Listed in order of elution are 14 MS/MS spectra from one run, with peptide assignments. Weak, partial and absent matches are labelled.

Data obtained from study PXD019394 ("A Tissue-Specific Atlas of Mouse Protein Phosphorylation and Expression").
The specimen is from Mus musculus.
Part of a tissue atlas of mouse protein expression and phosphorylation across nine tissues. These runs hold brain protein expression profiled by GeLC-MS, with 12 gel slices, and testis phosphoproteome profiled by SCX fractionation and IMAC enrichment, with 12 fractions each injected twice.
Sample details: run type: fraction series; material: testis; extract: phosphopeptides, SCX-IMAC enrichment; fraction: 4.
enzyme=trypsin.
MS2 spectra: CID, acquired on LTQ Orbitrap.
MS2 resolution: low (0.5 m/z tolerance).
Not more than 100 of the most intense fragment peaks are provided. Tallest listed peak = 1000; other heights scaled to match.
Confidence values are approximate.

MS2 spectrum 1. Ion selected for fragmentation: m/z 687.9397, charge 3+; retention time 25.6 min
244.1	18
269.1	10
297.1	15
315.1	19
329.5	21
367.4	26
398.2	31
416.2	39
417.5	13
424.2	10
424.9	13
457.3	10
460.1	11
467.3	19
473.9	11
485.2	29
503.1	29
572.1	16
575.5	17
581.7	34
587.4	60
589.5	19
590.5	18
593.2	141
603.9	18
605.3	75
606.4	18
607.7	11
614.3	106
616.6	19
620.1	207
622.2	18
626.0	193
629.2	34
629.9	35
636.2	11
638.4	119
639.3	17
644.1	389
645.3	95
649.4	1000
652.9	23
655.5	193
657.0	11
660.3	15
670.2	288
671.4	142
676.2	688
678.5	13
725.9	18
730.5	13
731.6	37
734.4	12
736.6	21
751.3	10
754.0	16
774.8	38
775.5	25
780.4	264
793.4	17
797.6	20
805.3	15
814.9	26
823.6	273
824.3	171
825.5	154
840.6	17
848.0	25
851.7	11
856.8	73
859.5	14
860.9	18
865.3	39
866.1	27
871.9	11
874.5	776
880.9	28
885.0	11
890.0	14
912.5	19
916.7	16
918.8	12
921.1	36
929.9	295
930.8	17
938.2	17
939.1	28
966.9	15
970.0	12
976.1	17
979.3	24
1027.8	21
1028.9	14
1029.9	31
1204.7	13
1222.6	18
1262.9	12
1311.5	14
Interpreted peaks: 605.3 y5, 367.4 y6(2+), 736.6 y12(2+), 780.4 y13(2+), 823.6 y14(2+), 874.5 y15(2+), 626.0 y16(3+), 416.2 b4, 503.1 b5, 587.4 y5-H2O, 638.4 y11-H3PO4(2+), 731.6 y13-H3PO4(2+), 774.8 y14-H3PO4(2+), 814.9 y14-H2O(2+), 620.1 y16-H2O(3+), 398.2 b4-H2O, 485.2 b5-H2O, 655.5 p-H3PO4(3+), 606.4 y5 M+1
What it could be:
#1 DAQTSSVS[Phospho]DDENKPPS[Phospho]PK: 0.90
#2 DAQTSS[Phospho]VSDDENKPPS[Phospho]PK: 0.10
These differ only in where the modification sits.
Molecular formula: C77H126N22O40P2

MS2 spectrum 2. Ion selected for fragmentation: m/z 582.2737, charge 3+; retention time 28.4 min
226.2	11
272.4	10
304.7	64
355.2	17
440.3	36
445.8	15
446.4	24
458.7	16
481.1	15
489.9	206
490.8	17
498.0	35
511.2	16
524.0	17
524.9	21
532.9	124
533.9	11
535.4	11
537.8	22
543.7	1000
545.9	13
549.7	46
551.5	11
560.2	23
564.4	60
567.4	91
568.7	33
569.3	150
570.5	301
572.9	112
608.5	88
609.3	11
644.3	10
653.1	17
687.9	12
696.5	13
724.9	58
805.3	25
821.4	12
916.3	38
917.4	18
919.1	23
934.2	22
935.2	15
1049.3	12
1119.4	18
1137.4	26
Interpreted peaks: 440.3 y4, 608.5 y6, 304.7 y6(2+), 1137.4 b12, 724.9 y16-H3PO4(2+), 560.2 b12-H2O(2+), 568.7 b13-H3PO4(2+), 569.3 b6 or b12(2+), 549.7 p-H3PO4(3+), 609.3 y6 M+1
What it could be:
#1 TPGNQAT[Phospho]AASGTPAPPAR: 0.65
#2 TPGNQATAAS[Phospho]GTPAPPAR: 0.15
#3 T[Phospho]PGNQATAASGTPAPPAR: 0.10
These differ only in where the modification sits.

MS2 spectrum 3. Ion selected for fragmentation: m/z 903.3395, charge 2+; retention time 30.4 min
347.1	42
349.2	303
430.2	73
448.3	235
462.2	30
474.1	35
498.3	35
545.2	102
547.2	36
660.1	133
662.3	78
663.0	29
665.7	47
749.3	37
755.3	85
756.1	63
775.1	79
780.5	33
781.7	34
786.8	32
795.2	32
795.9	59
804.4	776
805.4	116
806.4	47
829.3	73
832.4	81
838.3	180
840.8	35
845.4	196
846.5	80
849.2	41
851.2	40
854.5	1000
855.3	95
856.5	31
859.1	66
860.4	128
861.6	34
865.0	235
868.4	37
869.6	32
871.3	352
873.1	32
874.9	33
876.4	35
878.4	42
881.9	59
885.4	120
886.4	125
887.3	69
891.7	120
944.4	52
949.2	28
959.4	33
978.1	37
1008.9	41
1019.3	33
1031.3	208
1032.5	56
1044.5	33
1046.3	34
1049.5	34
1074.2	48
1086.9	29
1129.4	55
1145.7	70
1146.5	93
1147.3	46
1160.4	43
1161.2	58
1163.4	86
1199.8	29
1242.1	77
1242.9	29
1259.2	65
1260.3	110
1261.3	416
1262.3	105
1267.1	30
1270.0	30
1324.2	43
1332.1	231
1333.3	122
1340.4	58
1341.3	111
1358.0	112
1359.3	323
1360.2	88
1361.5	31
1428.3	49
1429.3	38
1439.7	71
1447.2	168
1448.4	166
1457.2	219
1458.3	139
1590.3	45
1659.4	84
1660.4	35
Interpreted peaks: 349.2 y3, 448.3 y4, 547.2 y5, 662.3 y6, 829.3 y7, 1031.3 y9, 1146.5 y10, 1261.3 y11, 1332.1 y12, 1447.2 y13, 804.4 y14(2+), 474.1 b4, 545.2 b5, 660.1 b6, 775.1 b7, 1259.2 b11, 1457.2 b13, 1659.4 b15, 430.2 y4-H2O, 1163.4 y11-H3PO4, 755.3 y14-H3PO4(2+), 1046.3 b10-H3PO4, 1161.2 b11-H3PO4, 1260.3 b12-H3PO4, 1340.4 b12-H2O, 1359.3 b13-H3PO4, 949.2 a9, 854.5 p-H3PO4(2+), 1032.5 y9 M+1, 1147.3 y10 M+1, 1262.3 y11 M+1, 1360.2 b13-H3PO4 M+1, 1448.4 y13 M+1, 1458.3 b13 M+1, 1660.4 b15 M+1
What it could be:
#1 VVC[Carbamidomethyl]DADDSDS[Phospho]DVVSDK: 0.90
#2 VVC[Carbamidomethyl]DADDS[Phospho]DSDVVSDK: 0.05
These differ only in where the modification sits.
Molecular formula: C67H109N18O36PS

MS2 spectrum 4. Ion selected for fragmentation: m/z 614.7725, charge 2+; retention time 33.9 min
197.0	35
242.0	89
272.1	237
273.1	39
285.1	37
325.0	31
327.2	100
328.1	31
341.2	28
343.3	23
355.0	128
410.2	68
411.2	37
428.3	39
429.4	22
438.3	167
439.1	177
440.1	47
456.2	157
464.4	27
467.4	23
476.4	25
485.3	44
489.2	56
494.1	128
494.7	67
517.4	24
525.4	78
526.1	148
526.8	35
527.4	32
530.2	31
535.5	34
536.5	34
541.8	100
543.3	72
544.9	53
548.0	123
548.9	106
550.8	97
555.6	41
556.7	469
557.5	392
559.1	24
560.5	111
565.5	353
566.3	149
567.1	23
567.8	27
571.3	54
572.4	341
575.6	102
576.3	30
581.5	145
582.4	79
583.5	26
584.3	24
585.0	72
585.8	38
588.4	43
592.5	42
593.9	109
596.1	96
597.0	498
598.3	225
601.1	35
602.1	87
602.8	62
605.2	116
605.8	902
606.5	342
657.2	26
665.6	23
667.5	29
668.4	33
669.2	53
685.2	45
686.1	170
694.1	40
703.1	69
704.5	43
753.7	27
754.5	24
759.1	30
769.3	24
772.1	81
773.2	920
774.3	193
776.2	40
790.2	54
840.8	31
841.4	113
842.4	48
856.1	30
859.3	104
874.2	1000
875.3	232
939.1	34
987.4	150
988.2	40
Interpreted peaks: 272.1 y2, 439.1 y3, 526.1 y4, 686.1 y5, 773.2 y6, 874.2 y7, 987.4 y8, 494.1 y8(2+), 550.8 y9(2+), 242.0 b3, 456.2 b5, 543.3 b6, 790.2 b8, 341.2 y3-H3PO4, 669.2 y5-NH3, 776.2 y7-H3PO4, 541.8 y9-H2O(2+), 438.3 b5-H2O, 685.2 b7-H2O, 859.3 b9-H3PO4, 327.2 a4, 565.5 p-H3PO4(2+), 605.8 p-H2O(2+), 440.1 y3 M+1, 774.3 y6 M+1, 875.3 y7 M+1, 988.2 y8 M+1
What it could be:
#1 AGLLTSC[Carbamidomethyl]SS[Phospho]PR: 0.98
Molecular formula: C46H82N15O20PS

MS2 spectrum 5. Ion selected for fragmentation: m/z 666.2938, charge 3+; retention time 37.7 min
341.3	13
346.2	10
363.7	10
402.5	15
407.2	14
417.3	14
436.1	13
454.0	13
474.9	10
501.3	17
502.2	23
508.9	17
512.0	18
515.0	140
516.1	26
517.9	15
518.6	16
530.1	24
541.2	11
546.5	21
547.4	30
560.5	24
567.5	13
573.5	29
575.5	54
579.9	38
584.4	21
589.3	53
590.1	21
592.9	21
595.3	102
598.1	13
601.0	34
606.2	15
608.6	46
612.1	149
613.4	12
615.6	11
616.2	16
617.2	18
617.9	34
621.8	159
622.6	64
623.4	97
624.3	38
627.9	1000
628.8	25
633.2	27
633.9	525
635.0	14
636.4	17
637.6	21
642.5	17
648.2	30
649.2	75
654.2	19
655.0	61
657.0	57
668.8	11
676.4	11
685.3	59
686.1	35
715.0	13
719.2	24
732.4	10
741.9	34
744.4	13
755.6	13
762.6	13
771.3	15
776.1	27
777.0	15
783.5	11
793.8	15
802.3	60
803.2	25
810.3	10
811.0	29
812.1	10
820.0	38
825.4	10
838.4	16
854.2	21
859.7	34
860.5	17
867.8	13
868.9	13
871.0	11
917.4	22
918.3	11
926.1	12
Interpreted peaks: 685.3 y12(2+), 741.9 y13(2+), 612.1 y16(3+), 627.9 b5, 802.3 b7, 719.2 b12(2+), 530.1 b5-H3PO4, 515.0 b4 or y9(2+), 633.9 p-H3PO4(3+), 628.8 b5 M+1
What it could be:
#1 YPSS[Phospho]ISSS[Phospho]PQKDLTQAK: 0.40
#2 YPS[Phospho]SISSS[Phospho]PQKDLTQAK: 0.30
#3 YPSSIS[Phospho]SS[Phospho]PQKDLTQAK: 0.10
These differ only in where the modification sits.

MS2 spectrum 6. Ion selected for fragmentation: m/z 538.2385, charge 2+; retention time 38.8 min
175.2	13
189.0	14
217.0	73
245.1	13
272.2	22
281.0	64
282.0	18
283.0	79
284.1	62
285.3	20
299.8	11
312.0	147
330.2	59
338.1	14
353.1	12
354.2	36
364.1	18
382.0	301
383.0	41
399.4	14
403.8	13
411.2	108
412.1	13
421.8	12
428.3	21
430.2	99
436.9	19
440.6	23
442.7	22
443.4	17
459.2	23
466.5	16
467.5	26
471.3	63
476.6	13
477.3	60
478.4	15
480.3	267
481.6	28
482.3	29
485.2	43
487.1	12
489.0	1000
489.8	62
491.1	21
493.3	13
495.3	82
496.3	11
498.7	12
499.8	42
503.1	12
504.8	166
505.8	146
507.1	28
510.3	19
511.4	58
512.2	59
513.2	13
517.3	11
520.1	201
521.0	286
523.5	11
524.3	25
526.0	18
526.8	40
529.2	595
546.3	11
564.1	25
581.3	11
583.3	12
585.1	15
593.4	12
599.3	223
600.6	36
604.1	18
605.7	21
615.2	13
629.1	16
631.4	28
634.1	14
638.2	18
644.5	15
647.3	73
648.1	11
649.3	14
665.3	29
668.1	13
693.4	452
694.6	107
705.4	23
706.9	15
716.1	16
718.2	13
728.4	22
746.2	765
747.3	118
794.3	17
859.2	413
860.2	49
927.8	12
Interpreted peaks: 411.2 y3, 512.2 y4, 599.3 y5, 746.2 y6, 859.2 y7, 430.2 y7(2+), 217.0 b2, 330.2 b3, 477.3 b4, 564.1 b5, 665.3 b6, 495.3 y4-NH3, 312.0 b3-H2O, 459.2 b4-H2O, 647.3 b6-H2O, 489.0 p-H3PO4(2+), 529.2 p-H2O(2+), 412.1 y3 M+1, 478.4 b4 M+1, 496.3 y4-NH3 M+1, 513.2 y4 M+1, 747.3 y6 M+1, 860.2 y7 M+1
What it could be:
#1 DTIFSTS[Phospho]PK: 0.98
Molecular formula: C44H71N10O19P

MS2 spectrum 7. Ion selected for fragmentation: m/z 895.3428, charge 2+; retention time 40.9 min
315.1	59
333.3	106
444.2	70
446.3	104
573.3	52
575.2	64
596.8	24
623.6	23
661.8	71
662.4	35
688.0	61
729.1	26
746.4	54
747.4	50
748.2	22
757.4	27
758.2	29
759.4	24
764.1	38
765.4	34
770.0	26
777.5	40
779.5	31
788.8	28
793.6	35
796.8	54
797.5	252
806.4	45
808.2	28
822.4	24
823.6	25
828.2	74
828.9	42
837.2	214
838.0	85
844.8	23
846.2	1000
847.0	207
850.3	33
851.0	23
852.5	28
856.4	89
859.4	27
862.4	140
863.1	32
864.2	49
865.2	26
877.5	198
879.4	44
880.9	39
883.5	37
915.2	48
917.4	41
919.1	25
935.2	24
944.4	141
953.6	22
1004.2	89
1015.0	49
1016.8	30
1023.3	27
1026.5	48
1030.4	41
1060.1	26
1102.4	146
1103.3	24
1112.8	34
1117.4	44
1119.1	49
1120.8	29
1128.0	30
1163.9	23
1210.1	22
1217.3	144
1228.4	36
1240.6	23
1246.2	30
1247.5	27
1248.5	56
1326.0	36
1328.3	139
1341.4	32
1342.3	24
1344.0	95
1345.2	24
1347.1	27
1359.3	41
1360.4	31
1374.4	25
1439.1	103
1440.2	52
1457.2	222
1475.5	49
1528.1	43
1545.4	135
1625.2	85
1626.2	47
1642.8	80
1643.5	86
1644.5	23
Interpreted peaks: 333.3 y2, 446.3 y3, 575.2 y4, 662.4 y5, 777.5 y6, 944.4 y7, 1102.4 y9, 1217.3 y10, 1475.5 y12, 444.2 b4, 573.3 b5, 1457.2 b13, 1643.5 b14, 917.4 y8-H3PO4, 1004.2 y9-H3PO4, 1248.5 y11-H3PO4, 758.2 b7-NH3, 828.2 b8-H2O, 915.2 b9-H3PO4, 1030.4 b10-H3PO4, 1117.4 b11-H3PO4, 1359.3 b13-H3PO4, 1545.4 b14-H3PO4, 1103.3 y9 M+1, 1360.4 b13-H3PO4 M+1, 1644.5 b14 M+1
What it could be:
#1 NAEEEDSAS[Phospho]DSELWK: 0.85
#2 NAEEEDS[Phospho]ASDSELWK: 0.10
These differ only in where the modification sits.
Molecular formula: C70H105N18O35P

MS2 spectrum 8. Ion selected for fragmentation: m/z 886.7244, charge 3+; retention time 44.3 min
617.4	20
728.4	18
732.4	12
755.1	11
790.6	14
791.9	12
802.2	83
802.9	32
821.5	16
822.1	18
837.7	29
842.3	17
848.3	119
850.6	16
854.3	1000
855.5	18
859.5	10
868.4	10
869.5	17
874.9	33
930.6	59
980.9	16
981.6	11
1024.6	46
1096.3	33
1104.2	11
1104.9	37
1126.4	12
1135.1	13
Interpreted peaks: 617.4 y10(2+), 930.6 y16(2+), 1024.6 y18(2+), 802.2 y21(3+), 854.3 p-H3PO4(3+)
What it could be:
#1 SS[Phospho]PVC[Carbamidomethyl]STAPVETEPKLS[Phospho]PSWNPK: 0.60
#2 S[Phospho]SPVC[Carbamidomethyl]STAPVETEPKLS[Phospho]PSWNPK: 0.20
These differ only in where the modification sits.

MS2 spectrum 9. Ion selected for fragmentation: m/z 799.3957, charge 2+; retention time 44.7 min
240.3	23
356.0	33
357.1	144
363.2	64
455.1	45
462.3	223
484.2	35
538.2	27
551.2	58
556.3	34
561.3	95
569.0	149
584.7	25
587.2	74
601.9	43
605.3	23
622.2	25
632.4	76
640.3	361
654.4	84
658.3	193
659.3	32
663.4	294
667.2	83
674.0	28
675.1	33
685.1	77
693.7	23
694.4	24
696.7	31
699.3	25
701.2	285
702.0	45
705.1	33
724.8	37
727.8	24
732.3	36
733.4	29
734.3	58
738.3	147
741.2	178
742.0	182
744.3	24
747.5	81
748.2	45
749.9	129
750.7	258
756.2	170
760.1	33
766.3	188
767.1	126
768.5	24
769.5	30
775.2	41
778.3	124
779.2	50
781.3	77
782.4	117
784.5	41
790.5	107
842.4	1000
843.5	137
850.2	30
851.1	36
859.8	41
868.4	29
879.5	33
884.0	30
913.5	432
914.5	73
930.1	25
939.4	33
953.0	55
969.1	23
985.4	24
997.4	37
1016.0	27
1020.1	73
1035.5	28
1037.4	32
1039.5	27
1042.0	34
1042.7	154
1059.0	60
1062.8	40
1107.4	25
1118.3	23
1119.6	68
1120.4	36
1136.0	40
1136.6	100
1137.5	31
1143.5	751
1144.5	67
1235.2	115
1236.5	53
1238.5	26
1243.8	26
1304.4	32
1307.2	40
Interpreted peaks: 363.2 y3, 462.3 y4, 561.3 y5, 632.4 y6, 842.4 y8, 913.5 y9, 1042.7 y10, 1143.5 y11, 356.0 b3, 455.1 b4, 556.3 b5, 685.1 b6, 756.2 b7, 1037.4 b10, 1136.6 b11, 357.1 b4-H3PO4, 538.2 b5-H2O, 587.2 b6-H3PO4, 667.2 b6-H2O, 658.3 b7-H3PO4, 738.3 b7-H2O, 868.4 b9-H3PO4, 939.4 b10-H3PO4, 1238.5 b13-H3PO4, 750.7 p-H3PO4(2+), 790.5 p-H2O(2+), 659.3 b7-H3PO4 M+1, 843.5 y8 M+1, 914.5 y9 M+1, 1144.5 y11 M+1
What it could be:
#1 SS[Phospho]TVTEAPIAVVTSR: 0.45
#2 S[Phospho]STVTEAPIAVVTSR: 0.35
#3 SST[Phospho]VTEAPIAVVTSR: 0.20
These differ only in where the modification sits.

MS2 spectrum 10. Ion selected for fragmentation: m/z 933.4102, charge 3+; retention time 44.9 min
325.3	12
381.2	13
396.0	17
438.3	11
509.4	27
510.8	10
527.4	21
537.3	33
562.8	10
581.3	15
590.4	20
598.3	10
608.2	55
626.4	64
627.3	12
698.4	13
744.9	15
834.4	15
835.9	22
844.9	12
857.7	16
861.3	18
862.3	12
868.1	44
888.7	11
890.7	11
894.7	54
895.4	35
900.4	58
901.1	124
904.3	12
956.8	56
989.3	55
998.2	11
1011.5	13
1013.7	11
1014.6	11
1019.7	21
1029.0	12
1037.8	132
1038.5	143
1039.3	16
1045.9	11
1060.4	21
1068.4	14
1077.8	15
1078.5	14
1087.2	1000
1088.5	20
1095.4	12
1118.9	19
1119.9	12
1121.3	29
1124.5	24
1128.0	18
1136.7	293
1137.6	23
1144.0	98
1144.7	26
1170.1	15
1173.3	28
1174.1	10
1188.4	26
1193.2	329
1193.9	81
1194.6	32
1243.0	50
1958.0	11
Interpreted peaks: 956.8 y17(2+), 1038.5 y18(2+), 1087.2 y19(2+), 1136.7 y20(2+), 1193.2 y21(2+), 1243.0 y22(2+), 527.4 b6, 626.4 b7, 989.3 y18-H3PO4(2+), 1037.8 y19-H3PO4(2+), 1144.0 y21-H3PO4(2+), 1193.9 y22-H3PO4(2+), 509.4 b6-H2O, 901.1 p-H3PO4(3+), 627.3 b7 M+1
What it could be:
#1 VGASVLVPYGAES[Phospho]S[Phospho]EESDEESKGLAK: 0.30
#2 VGASVLVPYGAES[Phospho]SEES[Phospho]DEESKGLAK: 0.25
#3 VGASVLVPYGAES[Phospho]SEESDEES[Phospho]KGLAK: 0.15
#4 VGASVLVPYGAESS[Phospho]EES[Phospho]DEESKGLAK: 0.05
These differ only in where the modification sits.

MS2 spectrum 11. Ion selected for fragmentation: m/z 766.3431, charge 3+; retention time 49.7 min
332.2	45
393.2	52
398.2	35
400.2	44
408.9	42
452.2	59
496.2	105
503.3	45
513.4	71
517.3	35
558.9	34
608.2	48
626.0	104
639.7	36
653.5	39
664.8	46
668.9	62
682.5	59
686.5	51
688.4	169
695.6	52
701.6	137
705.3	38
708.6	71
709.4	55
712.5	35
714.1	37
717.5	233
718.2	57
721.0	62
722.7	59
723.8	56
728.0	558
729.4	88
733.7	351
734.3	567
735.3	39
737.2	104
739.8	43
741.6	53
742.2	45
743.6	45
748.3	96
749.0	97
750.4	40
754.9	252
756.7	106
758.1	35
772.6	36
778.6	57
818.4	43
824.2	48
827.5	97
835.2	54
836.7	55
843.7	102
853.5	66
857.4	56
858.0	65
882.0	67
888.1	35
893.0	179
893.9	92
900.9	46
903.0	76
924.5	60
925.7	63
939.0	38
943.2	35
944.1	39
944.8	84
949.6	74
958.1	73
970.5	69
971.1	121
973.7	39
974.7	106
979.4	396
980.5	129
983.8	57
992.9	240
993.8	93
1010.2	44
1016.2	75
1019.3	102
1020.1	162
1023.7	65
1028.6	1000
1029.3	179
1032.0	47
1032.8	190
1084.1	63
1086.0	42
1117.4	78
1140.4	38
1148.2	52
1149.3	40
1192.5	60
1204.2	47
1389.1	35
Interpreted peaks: 688.4 y11(2+), 893.0 y14(2+), 992.9 y16(2+), 1028.6 y17(2+), 400.2 b4, 626.0 b6, 1019.3 b9, 974.7 b16(2+), 1032.8 b17(2+), 843.7 y14-H3PO4(2+), 979.4 y17-H3PO4(2+), 608.2 b6-H2O, 737.2 b7-H2O, 496.2 y4 or b5-NH3, 733.7 p-H3PO4(3+)
What it could be:
#1 IQASLLES[Phospho]PEATS[Phospho]WKFDSK: 0.60
#2 IQASLLES[Phospho]PEAT[Phospho]SWKFDSK: 0.25
#3 IQASLLES[Phospho]PEATSWKFDS[Phospho]K: 0.15
These differ only in where the modification sits.

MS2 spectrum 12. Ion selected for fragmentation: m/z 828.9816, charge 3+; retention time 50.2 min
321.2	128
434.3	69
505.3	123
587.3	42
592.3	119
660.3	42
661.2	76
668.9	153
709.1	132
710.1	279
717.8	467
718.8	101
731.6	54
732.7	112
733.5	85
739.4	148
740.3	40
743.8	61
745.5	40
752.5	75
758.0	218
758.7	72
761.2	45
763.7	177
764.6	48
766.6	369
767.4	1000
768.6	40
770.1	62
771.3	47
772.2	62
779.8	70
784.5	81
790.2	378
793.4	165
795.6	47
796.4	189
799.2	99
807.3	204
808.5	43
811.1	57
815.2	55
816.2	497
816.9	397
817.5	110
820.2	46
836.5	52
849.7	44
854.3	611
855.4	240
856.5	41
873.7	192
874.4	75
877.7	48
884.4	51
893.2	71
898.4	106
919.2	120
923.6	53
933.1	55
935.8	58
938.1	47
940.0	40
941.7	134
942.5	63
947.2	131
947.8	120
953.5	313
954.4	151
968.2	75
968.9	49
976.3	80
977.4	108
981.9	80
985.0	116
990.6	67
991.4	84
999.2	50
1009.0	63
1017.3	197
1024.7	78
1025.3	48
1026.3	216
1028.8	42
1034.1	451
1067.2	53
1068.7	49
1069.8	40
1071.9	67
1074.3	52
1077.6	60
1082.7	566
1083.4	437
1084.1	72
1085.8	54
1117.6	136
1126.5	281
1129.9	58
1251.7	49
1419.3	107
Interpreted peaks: 321.2 y3, 434.3 y4, 505.3 y5, 592.3 y6, 739.4 y7, 854.3 y8, 953.5 y9, 1419.3 b11, 710.1 b11(2+), 766.6 b12(2+), 816.2 b13(2+), 873.7 b14(2+), 947.2 b15(2+), 1026.3 b17(2+), 1082.7 b18(2+), 836.5 y8-H2O, 661.2 b11-H3PO4(2+), 717.8 b12-H3PO4(2+), 807.3 b13-H2O(2+), 898.4 b15-H3PO4(2+), 1017.3 b17-H2O(2+), 1034.1 b18-H3PO4(2+), 1077.6 b19-H3PO4(2+), 1117.6 b19-H2O(2+), 977.4 b17-H3PO4(2+) or b8-H3PO4, 796.4 p-H3PO4(3+), 855.4 y8 M+1, 954.4 y9 M+1
What it could be:
#1 DTEHEES[Phospho]S[Phospho]NDDLVDFSALSSK: 0.55
#2 DT[Phospho]EHEESS[Phospho]NDDLVDFSALSSK: 0.25
#3 DT[Phospho]EHEES[Phospho]SNDDLVDFSALSSK: 0.15
These differ only in where the modification sits.

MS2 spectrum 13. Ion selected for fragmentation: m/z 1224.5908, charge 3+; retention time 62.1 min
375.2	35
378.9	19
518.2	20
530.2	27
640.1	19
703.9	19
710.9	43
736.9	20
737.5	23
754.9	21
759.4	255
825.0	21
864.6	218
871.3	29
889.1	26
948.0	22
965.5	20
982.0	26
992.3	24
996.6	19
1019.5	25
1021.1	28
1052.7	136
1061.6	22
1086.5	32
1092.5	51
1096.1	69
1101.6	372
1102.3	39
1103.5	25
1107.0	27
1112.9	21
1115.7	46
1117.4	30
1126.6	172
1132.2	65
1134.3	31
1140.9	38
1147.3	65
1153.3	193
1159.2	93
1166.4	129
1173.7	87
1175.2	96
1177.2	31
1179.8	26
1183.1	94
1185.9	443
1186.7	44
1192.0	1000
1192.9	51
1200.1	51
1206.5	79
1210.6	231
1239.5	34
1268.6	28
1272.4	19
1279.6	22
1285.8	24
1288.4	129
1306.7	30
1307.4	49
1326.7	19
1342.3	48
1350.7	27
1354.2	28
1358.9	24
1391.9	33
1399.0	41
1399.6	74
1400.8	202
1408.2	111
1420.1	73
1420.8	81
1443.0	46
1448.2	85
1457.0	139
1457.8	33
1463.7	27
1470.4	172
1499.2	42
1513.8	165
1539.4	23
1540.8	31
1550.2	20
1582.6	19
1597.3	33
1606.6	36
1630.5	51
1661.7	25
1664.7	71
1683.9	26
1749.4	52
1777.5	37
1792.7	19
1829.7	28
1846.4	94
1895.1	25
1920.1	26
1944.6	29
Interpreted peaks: 375.2 y3, 759.4 y7, 1210.6 y11, 1420.8 y13, 710.9 y13(2+), 864.6 y16(2+), 1895.1 y17, 948.0 y17(2+), 1101.6 y20(2+), 1183.1 y21(2+), 1288.4 y23(2+), 1513.8 y27(2+), 1597.3 y28(2+), 871.3 b8, 1307.4 b12, 1470.4 b13, 1944.6 b17, 1126.6 b20(2+), 1175.2 b21(2+), 1400.8 b25(2+), 1749.4 b32(2+), 1306.7 y12-NH3, 1134.3 y21-H3PO4(2+), 1021.1 b19-H3PO4(2+), 1408.2 b26-H3PO4(2+), 1448.2 b26-H2O(2+), 1052.7 y20-H3PO4(2+) or y19(2+), 1166.4 b21-H2O(2+) or b21-NH3(2+), 1192.0 p-H3PO4(3+)
What it could be:
#1 SGSC[Carbamidomethyl]SS[Phospho]PQPKPNYPPLS[Phospho]PPLPLPQLLPSVTEAR: 0.70
#2 S[Phospho]GSC[Carbamidomethyl]SSPQPKPNYPPLS[Phospho]PPLPLPQLLPSVTEAR: 0.10
#3 SGS[Phospho]C[Carbamidomethyl]SSPQPKPNYPPLS[Phospho]PPLPLPQLLPSVTEAR: 0.10
#4 SGSC[Carbamidomethyl]S[Phospho]SPQPKPNYPPLS[Phospho]PPLPLPQLLPSVTEAR: 0.05
These differ only in where the modification sits.

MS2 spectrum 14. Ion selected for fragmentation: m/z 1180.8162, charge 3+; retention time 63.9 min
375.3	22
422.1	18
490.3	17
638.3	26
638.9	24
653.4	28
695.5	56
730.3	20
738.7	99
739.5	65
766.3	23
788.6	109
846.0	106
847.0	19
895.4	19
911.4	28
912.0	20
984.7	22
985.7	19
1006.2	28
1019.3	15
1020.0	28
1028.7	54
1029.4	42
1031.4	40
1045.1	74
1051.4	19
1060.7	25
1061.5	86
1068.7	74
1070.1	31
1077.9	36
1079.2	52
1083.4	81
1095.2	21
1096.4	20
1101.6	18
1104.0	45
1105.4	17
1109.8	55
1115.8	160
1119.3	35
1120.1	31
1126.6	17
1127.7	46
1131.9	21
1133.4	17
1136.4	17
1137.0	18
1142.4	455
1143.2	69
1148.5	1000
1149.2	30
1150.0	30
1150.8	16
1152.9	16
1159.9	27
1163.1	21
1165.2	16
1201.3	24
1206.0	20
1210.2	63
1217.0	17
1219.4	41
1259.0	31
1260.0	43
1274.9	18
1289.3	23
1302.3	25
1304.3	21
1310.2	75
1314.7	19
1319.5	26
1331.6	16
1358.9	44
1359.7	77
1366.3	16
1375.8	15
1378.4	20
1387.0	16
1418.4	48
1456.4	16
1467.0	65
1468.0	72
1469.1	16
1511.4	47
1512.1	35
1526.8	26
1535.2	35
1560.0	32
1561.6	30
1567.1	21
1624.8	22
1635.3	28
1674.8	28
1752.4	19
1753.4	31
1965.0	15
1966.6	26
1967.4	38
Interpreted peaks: 375.3 y3, 653.4 y5, 766.3 y6, 1031.4 y8, 738.7 y12(2+), 788.6 y13(2+), 846.0 y14(2+), 911.4 y15(2+), 1068.7 y17(2+), 1259.0 y20(2+), 1624.8 y27(2+), 1083.4 y27(3+), 1070.1 y18-H3PO4(2+), 1210.2 y20-H3PO4(2+), 1310.2 y22-H3PO4(2+), 1511.4 y26-H3PO4(2+), 1966.6 b17-H3PO4, 1148.5 p-H3PO4(3+), 1967.4 b17-H3PO4 M+1
What it could be:
#1 YEEGESEAES[Phospho]ITS[Phospho]FMDVSNPFHQLYDTVR: 0.70
#2 YEEGESEAES[Phospho]IT[Phospho]SFMDVSNPFHQLYDTVR: 0.20
#3 YEEGES[Phospho]EAESITS[Phospho]FMDVSNPFHQLYDTVR: 0.05
These differ only in where the modification sits.